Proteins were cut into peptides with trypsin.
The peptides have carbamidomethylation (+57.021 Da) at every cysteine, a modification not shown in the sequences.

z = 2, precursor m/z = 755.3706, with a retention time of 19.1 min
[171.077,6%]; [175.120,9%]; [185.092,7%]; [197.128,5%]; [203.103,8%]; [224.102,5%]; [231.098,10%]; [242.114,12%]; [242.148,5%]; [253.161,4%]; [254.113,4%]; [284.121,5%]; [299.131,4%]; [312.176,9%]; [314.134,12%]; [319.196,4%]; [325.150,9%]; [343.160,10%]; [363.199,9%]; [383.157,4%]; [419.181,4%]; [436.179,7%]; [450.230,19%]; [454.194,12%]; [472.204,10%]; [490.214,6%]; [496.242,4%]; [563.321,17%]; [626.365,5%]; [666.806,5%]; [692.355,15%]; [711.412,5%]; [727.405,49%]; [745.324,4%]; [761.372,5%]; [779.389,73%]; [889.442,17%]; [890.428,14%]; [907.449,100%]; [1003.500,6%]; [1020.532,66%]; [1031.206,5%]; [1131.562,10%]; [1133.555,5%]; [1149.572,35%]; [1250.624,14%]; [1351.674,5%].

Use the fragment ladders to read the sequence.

Converting the precursor at m/z 755.3706 (2+) to neutral mass gives 1508.727 Da.

y ions in order from the C-terminus, measured from water plus a proton (19.018):
y1 175.120: +156.102 = R
y3 363.199: +188.079 = maybe G + M, or S + T; order not shown
y4 450.230: +87.031 = S
y5 563.321: +113.091 = L/I
y6 692.355: +129.034 = E
y7 779.389: +87.034 = S
y8 907.449: +128.060 = Q
y9 1020.532: +113.083 = L/I
y10 1149.572: +129.040 = E
y11 1250.624: +101.052 = T
y12 1351.674: +101.050 = T
From the last y ion up to MH+: 158.06 = maybe A + S, or G + T; order not shown

What the steps support is <158.06>TTELQSELS<188.079>R; they leave the rest open. L stands for leucine or isoleucine, which have the same mass.

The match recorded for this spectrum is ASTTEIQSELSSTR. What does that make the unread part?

- AS: calculated 158.069, observed 158.06
- ST: calculated 188.080, observed 188.079
Whole peptide: calculated 1508.732 Da, measured 1508.727.

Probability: 99%
Fragment ions: {"175.120": "y1+", "363.199": "y3+", "450.230": "y4+", "563.321": "y5+", "692.355": "y6+", "779.389": "y7+", "907.449": "y8+", "1020.532": "y9+", "1149.572": "y10+", "1250.624": "y11+", "1351.674": "y12+", "490.214": "b5+", "761.372": "y7-H2O+", "889.442": "y8-H2O+", "890.428": "y8-NH3+", "1003.500": "y9-NH3+", "1131.562": "y10-H2O+", "242.114": "b3-H2O+", "343.160": "b4-H2O+", "472.204": "b5-H2O+", "185.092": "int(TT-H2O)", "203.103": "int(TT)", "231.098": "int(TE)", "242.148": "int(IQ)"}